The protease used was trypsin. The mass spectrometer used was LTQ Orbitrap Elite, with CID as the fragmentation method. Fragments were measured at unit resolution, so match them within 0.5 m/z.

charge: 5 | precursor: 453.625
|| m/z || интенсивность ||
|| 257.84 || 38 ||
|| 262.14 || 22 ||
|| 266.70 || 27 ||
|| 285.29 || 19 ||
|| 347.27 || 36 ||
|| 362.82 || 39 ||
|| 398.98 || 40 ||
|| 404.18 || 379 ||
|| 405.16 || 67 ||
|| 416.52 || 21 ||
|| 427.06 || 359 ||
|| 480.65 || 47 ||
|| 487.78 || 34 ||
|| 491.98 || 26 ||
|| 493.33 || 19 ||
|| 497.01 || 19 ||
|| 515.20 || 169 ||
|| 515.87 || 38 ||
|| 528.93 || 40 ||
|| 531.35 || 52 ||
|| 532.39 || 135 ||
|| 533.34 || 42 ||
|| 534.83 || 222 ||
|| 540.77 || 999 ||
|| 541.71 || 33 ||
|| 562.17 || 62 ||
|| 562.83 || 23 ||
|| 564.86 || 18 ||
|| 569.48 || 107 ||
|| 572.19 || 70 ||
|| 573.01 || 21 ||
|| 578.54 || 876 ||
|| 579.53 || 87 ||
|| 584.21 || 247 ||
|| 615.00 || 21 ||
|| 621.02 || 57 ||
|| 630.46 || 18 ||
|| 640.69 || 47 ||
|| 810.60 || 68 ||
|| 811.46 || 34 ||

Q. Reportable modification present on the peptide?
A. Yes. What should be reported: carbamidomethylation on C1.

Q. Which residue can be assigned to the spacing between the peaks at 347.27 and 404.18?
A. A residue mass of 57.02, that of glycine (G), matches the observed gap of 56.91.

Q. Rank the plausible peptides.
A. C[+57.0215]TTNKLSEKHEGSFIQGAEK - almost certain, 99%

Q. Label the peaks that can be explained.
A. 262.14 [b2+], 347.27 [y3+], 404.18 [y4+], 405.16 [y4+ iso1], 515.20 [y5-NH3+], 532.39 [y5+], 534.83 [b14-H2O+++], 540.77 [b14+++], 578.54 [b15+++], 810.60 [b14++]

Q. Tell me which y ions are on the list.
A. y3, y4 and y5.